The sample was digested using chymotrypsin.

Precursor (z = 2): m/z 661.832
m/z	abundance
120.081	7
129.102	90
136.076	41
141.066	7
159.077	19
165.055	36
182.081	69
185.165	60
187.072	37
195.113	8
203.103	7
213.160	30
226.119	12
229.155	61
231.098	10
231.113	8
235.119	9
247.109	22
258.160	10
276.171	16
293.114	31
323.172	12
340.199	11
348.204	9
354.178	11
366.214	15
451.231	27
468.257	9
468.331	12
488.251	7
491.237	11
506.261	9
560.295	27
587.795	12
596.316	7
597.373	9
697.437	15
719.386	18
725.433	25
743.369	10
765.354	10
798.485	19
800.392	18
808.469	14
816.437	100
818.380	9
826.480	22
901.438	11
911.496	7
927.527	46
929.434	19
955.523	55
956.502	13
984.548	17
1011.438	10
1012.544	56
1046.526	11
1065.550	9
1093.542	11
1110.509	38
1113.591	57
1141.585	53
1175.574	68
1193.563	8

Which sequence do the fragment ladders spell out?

With m/z 661.832 and charge 2+, the precursor has a neutral mass of 1321.649 Da.

y ions read from the C-terminal end; the starting point is water plus a proton (19.018):
y1 182.081: +163.063 = Y
y 1011.438: +829.357 = unidentified residues
y 1110.509: +99.071 = V
End of the y ladder to MH+: 212.15 = a gap, perhaps L/I + V

Here is the b series, read from the N-terminus and starting from a proton (1.007):
b2 213.160: +212.153 = a gap, perhaps L/I + V
b4 468.331: +255.171 = a gap, perhaps R + V
b5 597.373: +129.042 = E
b6 725.433: +128.060 = Q
b7 826.480: +101.047 = T
b8 955.523: +129.043 = E
b9 1012.544: +57.021 = G
b10 1141.585: +129.041 = E
Remainder from the last b ion to MH+ minus water: 163.06 = Y

The complement of y 1011.438 lies 156.11 from b 468.331: R

Combined: [gap 212.153]VREQTEGEY. These steps give only the mass of each gap.

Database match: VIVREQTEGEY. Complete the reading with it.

Gap 212.153 -> VI (212.152)
Its calculated mass is 1321.651 Da, and the precursor gives 1321.649.

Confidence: near certain, 99%
What each peak is:
ion	m/z
immonium Y	136.076
y1	182.081
a2	185.165
b2	213.160
y2-H2O	293.114
b4	468.331
b5	597.373
a6	697.437
b6	725.433
a7	798.485
b7-H2O	808.469
b7	826.480
a8	927.527
b8	955.523
a9	984.548
y8	1011.438
b9	1012.544
y9	1110.509
a10	1113.591
b10	1141.585